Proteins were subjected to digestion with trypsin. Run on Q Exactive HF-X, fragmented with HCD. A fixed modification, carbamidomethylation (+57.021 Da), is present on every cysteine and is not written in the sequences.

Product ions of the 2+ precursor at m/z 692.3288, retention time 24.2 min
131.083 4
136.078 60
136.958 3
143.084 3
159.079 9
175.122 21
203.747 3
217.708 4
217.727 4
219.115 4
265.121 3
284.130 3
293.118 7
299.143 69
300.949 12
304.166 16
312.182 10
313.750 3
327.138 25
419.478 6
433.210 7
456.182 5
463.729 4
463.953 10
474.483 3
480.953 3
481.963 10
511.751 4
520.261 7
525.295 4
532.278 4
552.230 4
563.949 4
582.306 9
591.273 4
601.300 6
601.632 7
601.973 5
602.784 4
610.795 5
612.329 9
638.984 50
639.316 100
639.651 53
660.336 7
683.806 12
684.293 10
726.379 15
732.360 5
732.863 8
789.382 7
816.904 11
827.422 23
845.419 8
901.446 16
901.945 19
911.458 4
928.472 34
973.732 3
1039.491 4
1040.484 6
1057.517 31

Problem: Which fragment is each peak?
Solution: 299.143 a2+ | 136.078 immonium Y | 928.472 y8+ | 1057.517 y9+ | 327.138 b2+ | 827.422 y7+ | 175.122 y1+ | 726.379 y6+ | 312.182 y2+ | 612.329 y5+ | 520.261 y9-H2O++ | 1040.484 y9-NH3+ | 456.182 b3+ | 610.795 y10++ | 525.295 y4+

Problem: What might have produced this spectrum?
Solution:
1. YYETTNSNVHR, 99%